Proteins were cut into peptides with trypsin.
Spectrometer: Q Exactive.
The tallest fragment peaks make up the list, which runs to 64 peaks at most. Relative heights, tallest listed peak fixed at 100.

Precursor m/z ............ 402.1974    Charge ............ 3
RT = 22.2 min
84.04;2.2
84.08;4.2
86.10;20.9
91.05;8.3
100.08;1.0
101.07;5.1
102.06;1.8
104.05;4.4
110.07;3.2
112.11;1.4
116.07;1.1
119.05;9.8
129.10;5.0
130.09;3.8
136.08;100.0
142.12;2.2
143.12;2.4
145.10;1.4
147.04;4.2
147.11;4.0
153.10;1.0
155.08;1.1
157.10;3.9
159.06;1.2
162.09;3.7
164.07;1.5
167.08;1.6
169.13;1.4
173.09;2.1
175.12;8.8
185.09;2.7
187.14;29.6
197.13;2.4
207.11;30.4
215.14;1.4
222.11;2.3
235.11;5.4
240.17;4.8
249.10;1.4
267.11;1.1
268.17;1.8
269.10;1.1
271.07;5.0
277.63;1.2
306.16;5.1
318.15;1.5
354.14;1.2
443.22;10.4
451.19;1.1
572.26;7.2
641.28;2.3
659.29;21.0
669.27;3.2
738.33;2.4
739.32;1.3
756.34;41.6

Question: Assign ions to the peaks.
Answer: y1 +R = 175.12 | y2 +M = 306.16 | y3 +H = 443.22 | y3^2 = 222.11 | y4 +E = 572.26 | y5 +S = 659.29 | y6 +P = 756.34 | b2 +YA = 235.11 | y4-H2O^2 = 277.63 | y5-H2O = 641.28 | y6-H2O = 738.33 | y6-NH3 = 739.32 | b3-H2O = 318.15 | a2 = 207.11 | int. AT-CO = 145.10 | int. AT-H2O = 155.08 | int. PS-CO = 157.10 | int. PS-H2O = 167.08 | int. AT = 173.09 | int. PS = 185.09 | int. TI-CO = 187.14 | int. TI-H2O = 197.13 | int. TI = 215.14 | int. EH-H2O = 249.10 | int. EH = 267.11 | int. SEH = 354.14 | int. PSEH = 451.19 | imm. E-H2O = 84.04 | imm. L/I = 86.10 | imm. E = 102.06 | imm. M = 104.05 | imm. H = 110.07 | imm. Y = 136.08

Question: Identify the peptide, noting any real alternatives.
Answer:
1. YATIPSEHMR | 99%

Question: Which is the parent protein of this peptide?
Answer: Acetyl-coenzyme A carboxylase carboxyl transferase subunit beta (accD, A0A0B6AWI5), residues 18 to 27.

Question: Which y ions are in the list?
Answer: y1, y2, y3, y4, y5 and y6.

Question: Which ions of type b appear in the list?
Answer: b2.

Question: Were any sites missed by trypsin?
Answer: Missed sites: 0.